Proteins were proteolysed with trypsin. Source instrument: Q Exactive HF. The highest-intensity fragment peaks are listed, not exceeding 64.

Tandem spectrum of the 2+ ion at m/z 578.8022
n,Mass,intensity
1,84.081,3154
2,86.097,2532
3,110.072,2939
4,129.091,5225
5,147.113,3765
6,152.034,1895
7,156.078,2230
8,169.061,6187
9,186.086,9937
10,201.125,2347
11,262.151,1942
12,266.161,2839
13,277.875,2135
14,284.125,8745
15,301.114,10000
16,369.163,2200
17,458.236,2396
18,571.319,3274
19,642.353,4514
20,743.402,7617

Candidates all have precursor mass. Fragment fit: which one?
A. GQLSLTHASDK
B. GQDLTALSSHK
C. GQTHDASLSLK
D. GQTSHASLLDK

It is B, GQDLTALSSHK. b and y ions that find a matching peak: 2 for A, 7 for B, 2 for C and 2 for D.

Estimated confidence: 99%
Peak labels:
301.11,b3
186.09,b2
743.40,y7
169.06,b2-NH3
642.35,y6
147.11,y1
571.32,y5
84.08,imm. K-NH3
110.07,imm. H
266.16,y2-H2O
86.10,imm. L/I
458.24,y4
201.13,LS internal